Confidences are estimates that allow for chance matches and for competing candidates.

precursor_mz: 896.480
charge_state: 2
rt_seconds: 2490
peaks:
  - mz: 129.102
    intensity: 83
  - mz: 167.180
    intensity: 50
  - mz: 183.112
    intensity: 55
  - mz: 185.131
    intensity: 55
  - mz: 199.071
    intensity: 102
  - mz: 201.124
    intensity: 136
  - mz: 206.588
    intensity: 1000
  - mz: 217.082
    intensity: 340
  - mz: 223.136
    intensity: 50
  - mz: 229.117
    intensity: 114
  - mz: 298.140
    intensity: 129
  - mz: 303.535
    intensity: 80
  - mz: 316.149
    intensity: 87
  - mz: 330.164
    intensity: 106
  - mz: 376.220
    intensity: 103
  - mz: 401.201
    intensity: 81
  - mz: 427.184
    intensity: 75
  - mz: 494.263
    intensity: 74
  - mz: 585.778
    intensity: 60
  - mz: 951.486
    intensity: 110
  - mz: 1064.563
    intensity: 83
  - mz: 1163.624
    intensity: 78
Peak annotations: y_3+ +TQK at 376.220 | y_8+ at 951.486 | y_9+ +L at 1064.563 | y_10+ +V at 1163.624 | b_2+ +EV at 229.117 | b_3+ +S at 316.149 | y_1-H2O+ at 129.102 | b_3-H2O+ at 298.140 | b_4-H2O+ at 427.184 | a_2+ at 201.124 | internal SEI at 330.164 | internal SEIA at 401.201
Assignment: EVSEIAVLNANYLTQK
Assignment confidence: good
Modified residues: none
Molecular formula: C79H130N20O27
Monoisotopic mass: 1790.9414 Da
Intensity explained: 39%
Protein match: Probable glycine dehydrogenase (decarboxylating) subunit 2 (gcvPB, Q8TZJ2)
Residues: 353-368
Species: Pyrococcus furiosus
Observed mass: 1790.945 Da
Residues whose order the peaks leave open: E1-V2, E4-A6, N9-L13, T14-K16

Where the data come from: Sample origin: Pyrococcus furiosus. His-tag pulldown on MagneHis beads from lysed cells, acetone precipitation, SDS-PAGE with 23 gel slices, in-gel trypsin digestion, C18 nanoLC, Q Exactive HF DDA Top30; Mascot-merged results per lane. Sample details: strain: HisOnly; material: His-tag affinity eluate from cell lysate; genotype: plasmid expressing 6xHis-tag only; treatment: pulldown bait: His-tag only (control); time: 12 hours growth; medium: half-strength SME with yeast extract, peptone, pyruvate; setting: 95 °C, anaerobic. Protein digestion was performed with trypsin. MS used: Q Exactive HF.